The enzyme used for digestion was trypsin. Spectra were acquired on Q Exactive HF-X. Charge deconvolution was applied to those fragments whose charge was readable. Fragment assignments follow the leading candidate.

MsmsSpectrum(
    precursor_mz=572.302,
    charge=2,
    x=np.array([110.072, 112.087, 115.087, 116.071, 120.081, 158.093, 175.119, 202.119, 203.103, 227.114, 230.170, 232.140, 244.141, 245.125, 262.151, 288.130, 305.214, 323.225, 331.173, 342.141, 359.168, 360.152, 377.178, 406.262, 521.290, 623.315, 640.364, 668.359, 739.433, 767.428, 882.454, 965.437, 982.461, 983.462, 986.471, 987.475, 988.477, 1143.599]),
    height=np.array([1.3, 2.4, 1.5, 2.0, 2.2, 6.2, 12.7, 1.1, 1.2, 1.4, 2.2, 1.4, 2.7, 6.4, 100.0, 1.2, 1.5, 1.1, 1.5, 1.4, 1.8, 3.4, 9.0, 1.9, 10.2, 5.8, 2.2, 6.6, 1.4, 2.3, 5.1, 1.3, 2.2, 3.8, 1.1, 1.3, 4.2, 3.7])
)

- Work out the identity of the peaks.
  * 175.12 = y1
* 262.15 = y2
* 377.18 = y3
* 623.32 = y5
* 406.26 = b1
* 521.29 = b2
* 668.36 = b3
* 767.43 = b4
* 882.45 = b5
* 158.09 = y1-NH3
* 244.14 = y2-H2O
* 245.13 = y2-NH3
* 359.17 = y3-H2O
* 360.15 = y3-NH3
* 640.36 = a3
* 739.43 = a4
* 1143.60 = precursor
* 112.09 = Imm-R-NH3
* 120.08 = Imm-F
* 305.21 = intact tag

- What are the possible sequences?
  (tmtpro)-TDFVN(deam)SR
Posterior probability: 99%
Competing matches: none close

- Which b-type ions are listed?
  b1, b2, b3, b4 and b5.

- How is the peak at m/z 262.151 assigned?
  For m/z 262.151, the assignment is y2: the last 2 residues (SR), charge 1+.

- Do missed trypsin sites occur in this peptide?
  Count: 0.

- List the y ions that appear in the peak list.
  y1, y2, y3 and y5.